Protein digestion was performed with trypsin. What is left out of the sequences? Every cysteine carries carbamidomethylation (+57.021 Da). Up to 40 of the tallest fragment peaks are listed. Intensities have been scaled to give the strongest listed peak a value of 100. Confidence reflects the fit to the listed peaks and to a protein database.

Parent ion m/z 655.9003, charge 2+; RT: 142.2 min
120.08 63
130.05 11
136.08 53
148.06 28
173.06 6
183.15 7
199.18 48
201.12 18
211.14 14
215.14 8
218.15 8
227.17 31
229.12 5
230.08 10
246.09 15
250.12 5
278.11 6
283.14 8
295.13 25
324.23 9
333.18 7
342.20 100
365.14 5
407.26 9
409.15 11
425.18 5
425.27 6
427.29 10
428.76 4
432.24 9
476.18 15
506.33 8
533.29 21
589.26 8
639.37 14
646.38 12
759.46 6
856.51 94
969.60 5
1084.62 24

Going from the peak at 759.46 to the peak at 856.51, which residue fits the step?
The peaks are 97.05 apart, matching proline (P) with residue mass 97.05.

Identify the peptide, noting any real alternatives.
LLDIPLITVDAK
Certainty: very strong

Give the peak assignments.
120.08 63 ?
130.05 11 ?
136.08 53 ?
148.06 28 ?
173.06 6 ?
183.15 7 internal IP-CO
199.18 48 a_2+
201.12 18 y_2-NH3+
211.14 14 internal IP
215.14 8 internal IT
218.15 8 y_2+
227.17 31 b_2+
229.12 5 internal LD
230.08 10 ?
246.09 15 ?
250.12 5 ?
278.11 6 ?
283.14 8 ?
295.13 25 ?
324.23 9 internal IPL
333.18 7 y_3+
342.20 100 b_3+
365.14 5 ?
407.26 9 ?
409.15 11 ?
425.18 5 ?
425.27 6 internal PLIT
427.29 10 internal LITV
428.76 4 y_8++
432.24 9 y_4+
476.18 15 ?
506.33 8 ?
533.29 21 y_5+
589.26 8 ?
639.37 14 internal PLITVD
646.38 12 y_6+
759.46 6 y_7+
856.51 94 y_8+
969.60 5 y_9+
1084.62 24 y_10+